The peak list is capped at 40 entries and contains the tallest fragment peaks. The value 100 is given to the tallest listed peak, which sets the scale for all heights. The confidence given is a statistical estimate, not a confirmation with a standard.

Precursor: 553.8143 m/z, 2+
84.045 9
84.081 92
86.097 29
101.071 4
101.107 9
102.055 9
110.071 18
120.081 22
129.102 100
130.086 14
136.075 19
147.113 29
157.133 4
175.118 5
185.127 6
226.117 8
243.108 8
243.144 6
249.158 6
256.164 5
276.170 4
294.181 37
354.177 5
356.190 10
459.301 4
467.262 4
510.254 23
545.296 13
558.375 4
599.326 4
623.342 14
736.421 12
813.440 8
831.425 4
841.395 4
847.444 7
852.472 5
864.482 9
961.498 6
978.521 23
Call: KNQLISEFK
Estimated confidence: very strong
Modified residues: none
Elemental formula: C50H83N13O15
Calculated monoisotopic mass: 1105.6132 Da
Backbone bonds with an ion: 7 of 8
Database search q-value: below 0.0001
From protein: Small ribosomal subunit protein uS15 (rpsO, A0ABM5LWG2)
Residues: 8-16
Neutral mass: 1105.614 Da
Ions assigned:
84.045 9 E-H2O immonium
84.081 92 K-NH3 immonium
86.097 29 L/I immonium
101.071 4 Q immonium
101.107 9 a1
102.055 9 E immonium
110.071 18 ?
120.081 22 F immonium
129.102 100 y1-H2O
130.086 14 y1-NH3
136.075 19 ?
147.113 29 y1
157.133 4 ?
175.118 5 ?
185.127 6 ?
226.117 8 b2-NH3
243.108 8 int. NQ
243.144 6 b2
249.158 6 ?
256.164 5 ?
276.170 4 y2-H2O
294.181 37 y2
354.177 5 b3-NH3
356.190 10 int. NQL
459.301 4 ?
467.262 4 b4-NH3
510.254 23 y4
545.296 13 parent-NH3++
558.375 4 ?
599.326 4 ?
623.342 14 y5
736.421 12 y6
813.440 8 b7
831.425 4 ?
841.395 4 ?
847.444 7 y7-NH3
852.472 5 ?
864.482 9 y7
961.498 6 y8-NH3
978.521 23 y8

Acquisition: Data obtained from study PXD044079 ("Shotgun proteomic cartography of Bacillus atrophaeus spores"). Biological source: Bacillus atrophaeus ATCC 9372. Sample conditions: strain: ATCC 9372; material: spores; extract: SDS-PAGE single band, trypsin digest. The proteins were cleaved with trypsin. Instrument for these spectra: Q Exactive HF.